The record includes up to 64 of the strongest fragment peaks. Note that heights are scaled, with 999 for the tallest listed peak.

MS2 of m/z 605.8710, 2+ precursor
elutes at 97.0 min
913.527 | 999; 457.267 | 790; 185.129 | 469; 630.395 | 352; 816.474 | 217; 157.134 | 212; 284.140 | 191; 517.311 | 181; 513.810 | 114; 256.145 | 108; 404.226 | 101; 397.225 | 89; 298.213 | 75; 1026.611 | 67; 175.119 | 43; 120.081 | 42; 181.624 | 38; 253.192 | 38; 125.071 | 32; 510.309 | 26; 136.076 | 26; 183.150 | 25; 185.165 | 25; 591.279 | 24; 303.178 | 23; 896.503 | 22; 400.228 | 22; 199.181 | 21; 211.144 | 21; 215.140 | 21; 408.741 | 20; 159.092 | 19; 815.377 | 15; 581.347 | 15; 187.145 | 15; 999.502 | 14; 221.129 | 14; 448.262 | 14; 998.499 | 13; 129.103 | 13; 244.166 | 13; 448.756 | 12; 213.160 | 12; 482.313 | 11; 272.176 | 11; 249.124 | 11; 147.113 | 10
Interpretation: ALLPWLLTQR (very high)
Chemical formula: C58H95N15O13; Theoretical neutral mass: 1209.7234 Da; Matched intensity: 92%; Bonds covered: 8 of 9; Residues whose order the peaks leave open: A1-L2
Peak annotations:
157.134	a2+
159.092	immonium W
175.119	y1+
183.150	internal LP-CO
185.129	b2+
187.145	internal LT-CO
211.144	internal LP
215.140	internal LT
256.145	internal PW-CO
284.140	internal PW
298.213	b3+
303.178	y2+
397.225	internal LPW
400.228	y6-NH3++
404.226	y3+
408.741	y6++
448.262	y7-H2O++
448.756	y7-NH3++
457.267	y7++
510.309	internal LLPW
513.810	y8++
517.311	y4+
581.347	b5+
630.395	y5+
816.474	y6+
896.503	y7-NH3+
913.527	y7+
1026.611	y8+

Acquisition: Species sampled: Cricetulus griseus. The sample: strain: CHO-K1GS (non-antibody producing); material: cell pellet; medium: CD FortiCHO with 4 mM L-glutamine; treatment: cycloheximide before harvest; dose: 100 µg/ml for 5 min; time: 96 h (exponential phase). The proteins underwent trypsin digestion. Spectra were recorded on Orbitrap Eclipse using HCD fragmentation.